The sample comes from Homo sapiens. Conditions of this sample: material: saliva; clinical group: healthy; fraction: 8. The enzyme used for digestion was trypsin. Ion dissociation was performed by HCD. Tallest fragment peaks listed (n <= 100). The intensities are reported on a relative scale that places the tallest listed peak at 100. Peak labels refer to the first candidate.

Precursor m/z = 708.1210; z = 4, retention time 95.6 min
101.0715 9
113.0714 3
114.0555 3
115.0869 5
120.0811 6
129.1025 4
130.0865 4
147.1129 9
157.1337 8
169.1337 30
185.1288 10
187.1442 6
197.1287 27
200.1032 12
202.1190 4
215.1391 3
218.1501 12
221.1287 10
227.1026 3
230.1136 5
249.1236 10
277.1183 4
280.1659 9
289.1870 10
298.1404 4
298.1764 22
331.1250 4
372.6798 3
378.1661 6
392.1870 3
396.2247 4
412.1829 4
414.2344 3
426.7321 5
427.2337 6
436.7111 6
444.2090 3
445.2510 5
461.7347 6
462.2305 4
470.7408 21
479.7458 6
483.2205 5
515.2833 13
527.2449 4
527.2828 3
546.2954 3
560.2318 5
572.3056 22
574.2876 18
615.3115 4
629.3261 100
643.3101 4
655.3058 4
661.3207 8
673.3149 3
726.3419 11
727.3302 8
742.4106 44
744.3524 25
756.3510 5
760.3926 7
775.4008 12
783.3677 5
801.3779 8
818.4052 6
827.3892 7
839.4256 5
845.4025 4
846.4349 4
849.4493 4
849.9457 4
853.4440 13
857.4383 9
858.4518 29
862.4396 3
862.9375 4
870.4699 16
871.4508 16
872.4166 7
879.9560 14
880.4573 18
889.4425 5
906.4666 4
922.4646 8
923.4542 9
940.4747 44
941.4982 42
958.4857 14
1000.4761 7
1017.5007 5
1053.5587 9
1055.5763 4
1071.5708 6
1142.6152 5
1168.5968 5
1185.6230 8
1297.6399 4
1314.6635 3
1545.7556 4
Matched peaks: y7+ 629.3261, b9-H2O+ 940.4747, y8+ 742.4106, y10+ 941.4982, internal PV-CO 169.1337, internal PV 197.1287, b7+ 744.3524, internal PVT 298.1764, y6+ 572.3056, internal PVTFE 574.2876, y17++ isotope 880.4573, y17-NH3++ 871.4508, y9+ 870.4699, y17++ 879.9560, b9+ 958.4857, y9-NH3+ 853.4440, y5+ 515.2833, internal AQ 200.1032, y2+ 218.1501, b7-H2O+ 726.3419, y3+ 289.1870, internal TF 249.1236, b2+ 185.1288, internal TF-CO 221.1287, b8+ 857.4383, imm Q 101.0715, y1+ 147.1129, b10-H2O+ 1053.5587, internal PVT-H2O 280.1659, b7-NH3+ 727.3302, y12+ 1185.6230, internal PVTFES 661.3207, a2+ 157.1337, internal TFE 378.1661, imm F 120.0811, internal IT-CO 187.1442, b10+ 1071.5708, y12-NH3+ 1168.5968, y9-H2O++ 426.7321, internal TQ 230.1136, b8-H2O+ 839.4256, internal FE 277.1183, internal SNE 331.1250, y13-NH3+ 1297.6399, y1-H2O+ 129.1025, b6+ 615.3115, y1-NH3+ 130.0865, internal PEA 298.1404, internal TQ-CO 202.1190, b4-H2O+ 396.2247, y15-NH3+ 1545.7556, internal IT 215.1391, b4+ 414.2344, internal PE 227.1026, y13+ 1314.6635, internal SNEI 444.2090
Plausible peptides:
1) LATQSNEITIPVTFESR(cit)AQLGGPEAAK, probability 0.95
Modified residues: citrullination on R17
Formula: C123H201N33O43
Theoretical neutral mass: 2828.4556 Da
Error: -0.3 ppm
Share of listed intensity explained: 74%
Observed mass: 2828.455 Da
Order not fixed by the main ion series: L1-A2, T3-Q4, S5-N6, P11-F14, S16-R17, P23-E24